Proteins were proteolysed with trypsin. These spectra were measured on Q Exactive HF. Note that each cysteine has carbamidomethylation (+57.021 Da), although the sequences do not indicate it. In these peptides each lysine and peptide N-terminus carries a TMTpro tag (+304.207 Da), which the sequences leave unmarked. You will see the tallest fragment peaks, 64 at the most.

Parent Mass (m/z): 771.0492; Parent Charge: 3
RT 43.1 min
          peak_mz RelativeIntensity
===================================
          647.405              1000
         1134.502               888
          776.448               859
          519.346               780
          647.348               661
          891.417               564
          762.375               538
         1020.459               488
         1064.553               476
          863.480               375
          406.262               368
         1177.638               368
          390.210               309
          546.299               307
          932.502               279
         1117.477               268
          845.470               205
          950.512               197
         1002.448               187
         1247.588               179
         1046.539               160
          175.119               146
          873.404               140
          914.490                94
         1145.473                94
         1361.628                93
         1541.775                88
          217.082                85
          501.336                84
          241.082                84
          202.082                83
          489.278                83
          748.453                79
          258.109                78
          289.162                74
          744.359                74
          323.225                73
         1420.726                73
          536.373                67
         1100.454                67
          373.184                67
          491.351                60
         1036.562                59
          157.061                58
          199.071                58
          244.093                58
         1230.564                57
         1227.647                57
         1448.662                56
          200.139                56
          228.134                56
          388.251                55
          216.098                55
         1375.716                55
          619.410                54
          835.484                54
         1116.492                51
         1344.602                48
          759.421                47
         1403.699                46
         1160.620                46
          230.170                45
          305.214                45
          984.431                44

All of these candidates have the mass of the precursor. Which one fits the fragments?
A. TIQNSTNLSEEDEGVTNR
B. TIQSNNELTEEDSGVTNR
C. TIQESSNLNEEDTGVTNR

C: TIQESSNLNEEDTGVTNR. Counting the matched b and y ions gives 8 for A, 8 for B and 22 for C.

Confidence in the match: firm, 99%
Identified fragments: 175.12 -> y1; 199.07 -> internal ES-H2O; 200.14 -> internal NL-CO; 202.08 -> internal SN; 216.10 -> internal TN; 217.08 -> internal ES; 228.13 -> internal NL; 244.09 -> internal NE; 258.11 -> internal QE; 289.16 -> y2; 305.21 -> tag ion; 373.18 -> y3-NH3; 390.21 -> y3; 406.26 -> b1; 489.28 -> y4; 491.35 -> a2; 501.34 -> b2-H2O; 519.35 -> b2; 546.30 -> y5; 619.41 -> a3; 647.35 -> y6; 647.41 -> b3; 744.36 -> y7-H2O; 748.45 -> a4; 759.42 -> b4-NH3; 762.38 -> y7; 776.45 -> b4; 835.48 -> a5; 845.47 -> b5-H2O; 863.48 -> b5; 873.40 -> y8-H2O; 891.42 -> y8; 932.50 -> b6-H2O; 950.51 -> b6; 1002.45 -> y9-H2O; 1020.46 -> y9; 1036.56 -> a7; 1046.54 -> b7-H2O; 1064.55 -> b7; 1116.49 -> y10-H2O; 1117.48 -> y10-NH3; 1134.50 -> y10; 1160.62 -> b8-NH3; 1177.64 -> b8; 1230.56 -> y11-NH3; 1247.59 -> y11; 1344.60 -> y12-NH3; 1361.63 -> y12; 1403.70 -> b10-NH3; 1420.73 -> b10; 1448.66 -> y13